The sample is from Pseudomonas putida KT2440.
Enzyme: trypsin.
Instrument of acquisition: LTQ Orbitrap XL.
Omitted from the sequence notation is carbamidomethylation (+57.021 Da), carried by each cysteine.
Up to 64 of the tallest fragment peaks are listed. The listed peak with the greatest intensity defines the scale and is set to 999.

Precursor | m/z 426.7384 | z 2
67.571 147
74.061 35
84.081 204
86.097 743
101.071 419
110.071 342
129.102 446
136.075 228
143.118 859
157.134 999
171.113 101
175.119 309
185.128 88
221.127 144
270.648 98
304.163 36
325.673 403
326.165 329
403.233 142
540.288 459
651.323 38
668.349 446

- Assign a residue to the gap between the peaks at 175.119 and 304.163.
  Observed 129.044, residue mass 129.043, matched to glutamate (E).

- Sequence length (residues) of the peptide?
  Length: 7 residues.

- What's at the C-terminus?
  It is arginine (R).

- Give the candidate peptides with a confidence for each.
  AIQHVER
Probability correct: 0.99

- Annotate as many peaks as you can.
  immonium L/I: 86.10
immonium Q: 101.07
immonium H: 110.07
a2+: 157.13
y1+: 175.12
b2+: 185.13
y4++: 270.65
y2+: 304.16
y5-H2O++: 325.67
y5-NH3++: 326.17
y3+: 403.23
y4+: 540.29
y5-NH3+: 651.32
y5+: 668.35

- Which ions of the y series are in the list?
  y1, y2, y3, y4 and y5.